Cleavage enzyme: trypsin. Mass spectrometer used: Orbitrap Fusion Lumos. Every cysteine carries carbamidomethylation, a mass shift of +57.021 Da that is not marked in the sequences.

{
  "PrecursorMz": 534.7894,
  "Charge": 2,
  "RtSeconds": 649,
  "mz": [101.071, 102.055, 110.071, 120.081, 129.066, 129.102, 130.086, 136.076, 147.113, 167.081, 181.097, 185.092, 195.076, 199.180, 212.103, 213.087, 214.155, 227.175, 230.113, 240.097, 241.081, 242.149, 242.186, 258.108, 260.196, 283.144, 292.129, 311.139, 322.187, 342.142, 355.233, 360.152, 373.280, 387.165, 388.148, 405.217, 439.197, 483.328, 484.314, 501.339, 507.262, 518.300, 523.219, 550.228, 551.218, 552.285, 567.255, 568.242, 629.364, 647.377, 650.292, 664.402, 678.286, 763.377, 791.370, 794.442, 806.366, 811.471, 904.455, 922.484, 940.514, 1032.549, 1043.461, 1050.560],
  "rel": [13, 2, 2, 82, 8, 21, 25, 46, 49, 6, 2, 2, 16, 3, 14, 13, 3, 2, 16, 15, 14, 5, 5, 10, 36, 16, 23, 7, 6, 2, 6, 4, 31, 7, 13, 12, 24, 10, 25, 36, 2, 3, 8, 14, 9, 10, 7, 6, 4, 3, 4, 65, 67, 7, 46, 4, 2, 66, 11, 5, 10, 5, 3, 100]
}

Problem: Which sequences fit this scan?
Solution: QEFYQLLK, secure

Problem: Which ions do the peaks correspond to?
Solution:
mz,ion
120.081,imm. F
678.286,b(5)-H2O+
811.471,y(6)+
664.402,y(5)+
147.113,y(1)+
791.370,b(6)-H2O+
136.076,imm. Y
260.196,y(2)+
501.339,y(4)+
373.280,y(3)+
130.086,y(1)-NH3+
484.314,y(4)-NH3+
439.197,internal FYQ
292.129,internal YQ
129.102,y(1)-H2O+
230.113,a(2)+
283.144,internal FY-CO
240.097,b(2)-H2O+
241.081,b(2)-NH3+
550.228,b(4)-H2O+
388.148,b(3)-NH3+
101.071,a(1)+
904.455,b(7)-H2O+
940.514,y(7)+
483.328,y(4)-H2O+
258.108,b(2)+
551.218,b(4)-NH3+
387.165,b(3)-H2O+
311.139,internal FY
355.233,internal QLL
568.242,b(4)+
242.149,internal QL
242.186,y(2)-H2O+
794.442,y(6)-NH3+
518.300,internal YQLL
647.377,y(5)-NH3+
199.180,internal LL-CO
214.155,internal QL-CO
102.055,imm. E
227.175,internal LL

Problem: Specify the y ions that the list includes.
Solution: y1, y2, y3, y4, y5, y6 and y7.

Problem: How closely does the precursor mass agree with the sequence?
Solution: Taking 534.7898 as the calculated m/z, the error equals -0.8 ppm.